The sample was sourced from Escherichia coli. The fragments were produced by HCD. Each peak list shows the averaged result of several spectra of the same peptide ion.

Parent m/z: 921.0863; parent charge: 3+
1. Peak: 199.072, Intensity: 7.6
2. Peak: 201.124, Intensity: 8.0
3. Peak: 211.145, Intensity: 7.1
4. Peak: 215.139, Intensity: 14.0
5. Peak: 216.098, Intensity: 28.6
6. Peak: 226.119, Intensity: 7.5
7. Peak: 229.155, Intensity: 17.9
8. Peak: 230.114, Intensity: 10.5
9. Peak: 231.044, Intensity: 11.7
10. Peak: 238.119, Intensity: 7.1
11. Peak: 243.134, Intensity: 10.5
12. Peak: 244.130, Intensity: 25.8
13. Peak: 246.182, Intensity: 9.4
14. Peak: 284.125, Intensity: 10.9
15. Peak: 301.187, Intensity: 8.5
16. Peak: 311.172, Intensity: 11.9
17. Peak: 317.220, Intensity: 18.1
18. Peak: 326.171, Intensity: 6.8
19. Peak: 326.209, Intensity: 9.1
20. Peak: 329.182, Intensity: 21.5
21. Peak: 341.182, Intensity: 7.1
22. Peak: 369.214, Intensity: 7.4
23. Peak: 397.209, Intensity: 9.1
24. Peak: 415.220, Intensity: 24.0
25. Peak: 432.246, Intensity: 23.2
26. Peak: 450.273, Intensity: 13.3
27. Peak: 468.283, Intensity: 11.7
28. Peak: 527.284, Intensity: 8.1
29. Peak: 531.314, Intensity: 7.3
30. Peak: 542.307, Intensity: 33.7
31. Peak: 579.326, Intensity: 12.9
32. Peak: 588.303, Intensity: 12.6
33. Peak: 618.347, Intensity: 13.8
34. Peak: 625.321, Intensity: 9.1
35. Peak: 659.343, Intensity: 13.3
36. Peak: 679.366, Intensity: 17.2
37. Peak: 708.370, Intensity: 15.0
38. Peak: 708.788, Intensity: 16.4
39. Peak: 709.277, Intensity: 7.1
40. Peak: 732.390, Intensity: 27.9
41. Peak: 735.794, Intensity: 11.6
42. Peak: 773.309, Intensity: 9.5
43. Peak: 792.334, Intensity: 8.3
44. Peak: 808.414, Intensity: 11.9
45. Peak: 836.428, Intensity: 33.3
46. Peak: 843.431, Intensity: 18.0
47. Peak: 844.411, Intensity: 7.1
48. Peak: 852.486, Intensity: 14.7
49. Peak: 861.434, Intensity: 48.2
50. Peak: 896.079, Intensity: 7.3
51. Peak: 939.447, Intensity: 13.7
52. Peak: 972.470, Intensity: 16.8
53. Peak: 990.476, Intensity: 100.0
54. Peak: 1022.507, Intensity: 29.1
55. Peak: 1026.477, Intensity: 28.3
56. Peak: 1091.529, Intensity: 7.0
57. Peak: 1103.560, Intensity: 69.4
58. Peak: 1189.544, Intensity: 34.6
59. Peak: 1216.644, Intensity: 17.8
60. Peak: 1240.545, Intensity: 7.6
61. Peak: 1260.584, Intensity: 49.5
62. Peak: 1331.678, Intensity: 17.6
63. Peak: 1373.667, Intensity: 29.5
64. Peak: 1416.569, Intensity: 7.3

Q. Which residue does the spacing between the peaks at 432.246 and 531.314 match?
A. gap=99.068; residue=valine (V); residue mass=99.068

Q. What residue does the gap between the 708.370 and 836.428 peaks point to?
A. The match is glutamine (Q): gap 128.058, residue mass 128.059.

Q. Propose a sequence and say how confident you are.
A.
#1 NTLLHEQWC[Glutathione]DLLEENSVDAVK, very strong

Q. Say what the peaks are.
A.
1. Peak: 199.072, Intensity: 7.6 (b2-NH3)
2. Peak: 201.124, Intensity: 8.0 (n/a)
3. Peak: 211.145, Intensity: 7.1 (n/a)
4. Peak: 215.139, Intensity: 14.0 (internal-TL)
5. Peak: 216.098, Intensity: 28.6 (b2)
6. Peak: 226.119, Intensity: 7.5 (n/a)
7. Peak: 229.155, Intensity: 17.9 (y2-NH3)
8. Peak: 230.114, Intensity: 10.5 (n/a)
9. Peak: 231.044, Intensity: 11.7 (n/a)
10. Peak: 238.119, Intensity: 7.1 (n/a)
11. Peak: 243.134, Intensity: 10.5 (internal-LE)
12. Peak: 244.130, Intensity: 25.8 (n/a)
13. Peak: 246.182, Intensity: 9.4 (y2)
14. Peak: 284.125, Intensity: 10.9 (n/a)
15. Peak: 301.187, Intensity: 8.5 (a3)
16. Peak: 311.172, Intensity: 11.9 (b3-H2O)
17. Peak: 317.220, Intensity: 18.1 (y3)
18. Peak: 326.171, Intensity: 6.8 (n/a)
19. Peak: 326.209, Intensity: 9.1 (n/a)
20. Peak: 329.182, Intensity: 21.5 (b3)
21. Peak: 341.182, Intensity: 7.1 (n/a)
22. Peak: 369.214, Intensity: 7.4 (n/a)
23. Peak: 397.209, Intensity: 9.1 (n/a)
24. Peak: 415.220, Intensity: 24.0 (y4-NH3)
25. Peak: 432.246, Intensity: 23.2 (y4)
26. Peak: 450.273, Intensity: 13.3 (n/a)
27. Peak: 468.283, Intensity: 11.7 (n/a)
28. Peak: 527.284, Intensity: 8.1 (n/a)
29. Peak: 531.314, Intensity: 7.3 (y5)
30. Peak: 542.307, Intensity: 33.7 (n/a)
31. Peak: 579.326, Intensity: 12.9 (b5)
32. Peak: 588.303, Intensity: 12.6 (n/a)
33. Peak: 618.347, Intensity: 13.8 (y6)
34. Peak: 625.321, Intensity: 9.1 (n/a)
35. Peak: 659.343, Intensity: 13.3 (n/a)
36. Peak: 679.366, Intensity: 17.2 (n/a)
37. Peak: 708.370, Intensity: 15.0 (b6)
38. Peak: 708.788, Intensity: 16.4 (n/a)
39. Peak: 709.277, Intensity: 7.1 (n/a)
40. Peak: 732.390, Intensity: 27.9 (y7)
41. Peak: 735.794, Intensity: 11.6 (n/a)
42. Peak: 773.309, Intensity: 9.5 (b10++)
43. Peak: 792.334, Intensity: 8.3 (n/a)
44. Peak: 808.414, Intensity: 11.9 (n/a)
45. Peak: 836.428, Intensity: 33.3 (b7)
46. Peak: 843.431, Intensity: 18.0 (n/a)
47. Peak: 844.411, Intensity: 7.1 (y8-NH3)
48. Peak: 852.486, Intensity: 14.7 (n/a)
49. Peak: 861.434, Intensity: 48.2 (y8)
50. Peak: 896.079, Intensity: 7.3 (n/a)
51. Peak: 939.447, Intensity: 13.7 (n/a)
52. Peak: 972.470, Intensity: 16.8 (y9-H2O)
53. Peak: 990.476, Intensity: 100.0 (y9)
54. Peak: 1022.507, Intensity: 29.1 (b8)
55. Peak: 1026.477, Intensity: 28.3 (n/a)
56. Peak: 1091.529, Intensity: 7.0 (n/a)
57. Peak: 1103.560, Intensity: 69.4 (y10)
58. Peak: 1189.544, Intensity: 34.6 (n/a)
59. Peak: 1216.644, Intensity: 17.8 (y11)
60. Peak: 1240.545, Intensity: 7.6 (n/a)
61. Peak: 1260.584, Intensity: 49.5 (n/a)
62. Peak: 1331.678, Intensity: 17.6 (y12)
63. Peak: 1373.667, Intensity: 29.5 (n/a)
64. Peak: 1416.569, Intensity: 7.3 (n/a)

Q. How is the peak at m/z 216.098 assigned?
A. The annotation at m/z 216.098 is b2, which stands for the first 2 residues (NT), charge 1+.

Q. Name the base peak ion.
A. What appears at m/z 990.476 is y9, namely the last 9 residues (EENSVDAVK), charge 1+.